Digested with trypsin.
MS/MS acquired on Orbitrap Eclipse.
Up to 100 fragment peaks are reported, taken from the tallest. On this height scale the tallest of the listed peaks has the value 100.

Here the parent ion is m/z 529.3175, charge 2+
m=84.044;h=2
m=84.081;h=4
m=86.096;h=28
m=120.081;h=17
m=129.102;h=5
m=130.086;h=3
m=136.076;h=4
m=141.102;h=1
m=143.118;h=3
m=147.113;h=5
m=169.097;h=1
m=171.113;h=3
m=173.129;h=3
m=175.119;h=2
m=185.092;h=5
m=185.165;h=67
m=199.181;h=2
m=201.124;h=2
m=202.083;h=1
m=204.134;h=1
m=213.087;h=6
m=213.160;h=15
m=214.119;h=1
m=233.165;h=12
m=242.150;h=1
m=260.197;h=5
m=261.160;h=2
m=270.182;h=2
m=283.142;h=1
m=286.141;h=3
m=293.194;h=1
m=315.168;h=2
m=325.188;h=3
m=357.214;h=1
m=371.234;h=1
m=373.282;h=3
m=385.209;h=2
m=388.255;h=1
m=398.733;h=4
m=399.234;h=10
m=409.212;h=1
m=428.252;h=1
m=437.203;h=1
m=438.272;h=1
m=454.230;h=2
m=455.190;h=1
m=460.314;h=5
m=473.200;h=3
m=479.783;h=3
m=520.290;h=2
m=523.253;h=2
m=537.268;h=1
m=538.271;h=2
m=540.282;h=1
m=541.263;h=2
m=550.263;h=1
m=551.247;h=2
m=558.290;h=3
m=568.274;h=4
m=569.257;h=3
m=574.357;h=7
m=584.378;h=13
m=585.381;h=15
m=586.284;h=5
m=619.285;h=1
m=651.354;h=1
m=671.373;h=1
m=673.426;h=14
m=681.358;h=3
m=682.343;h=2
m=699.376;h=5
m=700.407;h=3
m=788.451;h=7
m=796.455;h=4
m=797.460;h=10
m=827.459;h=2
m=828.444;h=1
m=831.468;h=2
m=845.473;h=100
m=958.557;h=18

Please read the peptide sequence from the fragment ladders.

Taking the precursor at m/z 529.3175 with its charge of 2+, we get a neutral mass of 1056.620 Da.

y ions in order from the C-terminus, measured from water plus a proton (19.018):
y1 147.113: +128.095 = K
y2 260.197: +113.084 = L/I
y3 373.282: +113.085 = L/I
y4 460.314: +87.032 = S
y5 574.357: +114.043 = N
y6 673.426: +99.069 = V
y7 788.451: +115.025 = D
y8 845.473: +57.022 = G
y9 958.557: +113.084 = L/I
Delta mass, final y ion to intact peptide (MH+): 99.07 = V

b ions: N-terminus first, starting mass one proton (1.007):
b2 213.160: +212.153 = a mass that would fit L/I + V
b3 270.182: +57.022 = G
b4 385.209: +115.027 = D

So the match is VLGDVNSLLK, and its mass works out to 1056.618 Da. The ladders do not distinguish L from I.

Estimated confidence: 99%
Assignments:
y(8)	845.473
a(2)	185.165
Imm-L/I	86.096
y(9)	958.557
b(2)	213.160
y(6)	673.426
y(5)	574.357
y(7)	788.451
y(1)	147.113
y(1)-H2O	129.102
y(2)	260.197
y(4)	460.314
Imm-K-NH3	84.081
LG-CO internal	143.118
y(3)	373.282
y(1)-NH3	130.086
y(9)^2	479.783
LGD internal	286.141
LG internal	171.113
SL-CO internal	173.129
y(8)-H2O	827.459
SL internal	201.124
NSL internal	315.168
b(4)	385.209
b(3)	270.182
VN internal	214.119
y(8)-NH3	828.444
a(4)	357.214
NS internal	202.083
NSLL internal	428.252